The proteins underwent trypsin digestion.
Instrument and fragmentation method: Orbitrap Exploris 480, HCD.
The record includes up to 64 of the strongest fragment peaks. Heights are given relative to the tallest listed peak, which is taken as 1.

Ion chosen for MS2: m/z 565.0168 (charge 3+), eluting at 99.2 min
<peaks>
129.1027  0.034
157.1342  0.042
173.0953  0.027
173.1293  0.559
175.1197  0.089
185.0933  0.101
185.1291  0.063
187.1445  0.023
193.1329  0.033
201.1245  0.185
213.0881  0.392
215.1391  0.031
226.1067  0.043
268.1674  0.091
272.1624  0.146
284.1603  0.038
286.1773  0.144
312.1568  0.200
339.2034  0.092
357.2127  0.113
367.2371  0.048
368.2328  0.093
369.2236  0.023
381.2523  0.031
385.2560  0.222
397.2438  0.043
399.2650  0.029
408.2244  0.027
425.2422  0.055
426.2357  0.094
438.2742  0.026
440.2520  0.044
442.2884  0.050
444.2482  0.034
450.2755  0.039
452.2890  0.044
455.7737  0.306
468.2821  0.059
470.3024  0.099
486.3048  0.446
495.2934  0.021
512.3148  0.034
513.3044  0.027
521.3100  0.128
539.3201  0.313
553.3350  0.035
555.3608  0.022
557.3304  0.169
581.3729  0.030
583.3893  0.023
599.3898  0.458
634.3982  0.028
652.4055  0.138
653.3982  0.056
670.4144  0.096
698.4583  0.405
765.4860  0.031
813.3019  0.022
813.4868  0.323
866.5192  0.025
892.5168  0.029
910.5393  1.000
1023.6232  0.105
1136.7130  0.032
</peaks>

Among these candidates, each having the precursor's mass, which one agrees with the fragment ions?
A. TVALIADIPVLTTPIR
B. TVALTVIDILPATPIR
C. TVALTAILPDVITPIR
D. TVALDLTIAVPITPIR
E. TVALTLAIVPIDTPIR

TVALTAILPDVITPIR, choice C. In terms of matched b and y ions, the counts are 6 for A, 10 for B, 16 for C, 7 for D and 11 for E.

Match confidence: almost certain
Fragment ions:
- 157.1342: internal-AL-CO
- 173.1293: a2
- 175.1197: y1
- 185.0933: internal-PD-CO
- 185.1291: internal-AL
- 187.1445: internal-LT-CO
- 193.1329: y3++
- 201.1245: b2
- 213.0881: internal-PD
- 215.1391: internal-LT
- 268.1674: internal-ALT-H2O
- 272.1624: b3
- 286.1773: internal-ALT
- 312.1568: internal-PDV
- 357.2127: internal-ALTA
- 367.2371: b4-H2O
- 368.2328: y3-NH3
- 385.2560: y3
- 399.2650: internal-LTAI
- 425.2422: internal-LPDV
- 455.7737: y8++
- 468.2821: b5-H2O
- 486.3048: y4
- 512.3148: y9++
- 539.3201: b6-H2O
- 557.3304: b6
- 599.3898: y5
- 652.4055: b7-H2O
- 670.4144: b7
- 698.4583: y6
- 765.4860: b8-H2O
- 813.4868: y7
- 910.5393: y8
- 1023.6232: y9
- 1136.7130: y10